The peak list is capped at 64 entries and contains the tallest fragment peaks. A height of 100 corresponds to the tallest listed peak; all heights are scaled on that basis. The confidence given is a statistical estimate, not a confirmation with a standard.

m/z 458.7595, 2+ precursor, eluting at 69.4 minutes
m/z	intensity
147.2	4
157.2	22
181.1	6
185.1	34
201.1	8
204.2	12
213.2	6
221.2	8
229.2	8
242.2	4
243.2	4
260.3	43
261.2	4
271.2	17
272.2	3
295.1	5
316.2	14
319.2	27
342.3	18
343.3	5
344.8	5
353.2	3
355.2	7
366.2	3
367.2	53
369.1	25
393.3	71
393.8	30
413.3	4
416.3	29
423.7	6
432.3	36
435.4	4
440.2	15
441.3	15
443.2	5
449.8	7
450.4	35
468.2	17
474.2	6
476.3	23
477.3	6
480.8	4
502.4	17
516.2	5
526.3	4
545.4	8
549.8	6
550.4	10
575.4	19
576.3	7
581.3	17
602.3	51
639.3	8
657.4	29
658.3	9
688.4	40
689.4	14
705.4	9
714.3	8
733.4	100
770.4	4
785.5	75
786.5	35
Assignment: MPLVSELK
Conf.: secure, 99%
Runners-up: -
Mods: none | Molecular formula: C41H73N9O12S | Calculated mass: 915.5099 Da | Mass error: -6.0 ppm | Bond coverage: 6 of 7 | Order not shown by the fragments: S5-E6
Interpreted peaks:
147.2	y_1
201.1	a_2
229.2	b_2
242.2	y_2-H2O
260.3	y_2
342.3	b_3
344.8	y_6²⁺
393.3	y_7²⁺
413.3	a_4
441.3	b_4
449.8	precursor-H2O²⁺
476.3	y_4
477.3	y_4 M+1
575.4	y_5
576.3	y_5 M+1
639.3	b_6-H2O
657.4	b_6
658.3	b_6 M+1
688.4	y_6
689.4	y_6 M+1
770.4	b_7
785.5	y_7
786.5	y_7 M+1

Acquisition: The sample was taken from Prymnesium parvum. Recorded for this sample: strain: 12B1; material: lyophilized cell pellet; extract: tryptic peptides (urea/SDS lysate). Protein cleavage by trypsin. Recorded with CID fragmentation (instrument: Orbitrap Fusion). The fragment scans are low resolution (about ±0.5 m/z).